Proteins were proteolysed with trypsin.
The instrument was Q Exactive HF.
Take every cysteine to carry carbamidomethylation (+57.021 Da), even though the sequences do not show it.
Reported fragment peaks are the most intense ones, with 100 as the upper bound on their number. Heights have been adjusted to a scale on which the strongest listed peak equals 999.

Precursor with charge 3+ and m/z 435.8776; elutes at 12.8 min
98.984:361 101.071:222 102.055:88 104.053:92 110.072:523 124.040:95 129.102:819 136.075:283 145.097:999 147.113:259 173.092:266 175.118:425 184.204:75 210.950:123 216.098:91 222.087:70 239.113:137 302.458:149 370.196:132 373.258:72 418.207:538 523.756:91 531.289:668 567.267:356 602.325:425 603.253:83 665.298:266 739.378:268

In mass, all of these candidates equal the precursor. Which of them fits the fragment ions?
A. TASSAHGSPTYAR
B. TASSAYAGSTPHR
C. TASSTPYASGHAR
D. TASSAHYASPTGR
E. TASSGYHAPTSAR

Option: E; peptide: TASSGYHAPTSAR.

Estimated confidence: confident, 99%
Peak assignments: 145.097: a2, 531.289: y5, 110.072: Imm-H, 175.118: y1, 602.325: y6, 567.267: y11 2+, 136.075: Imm-Y, 739.378: y7, 173.092: b2, 370.196: y7 2+, 523.756: y10 2+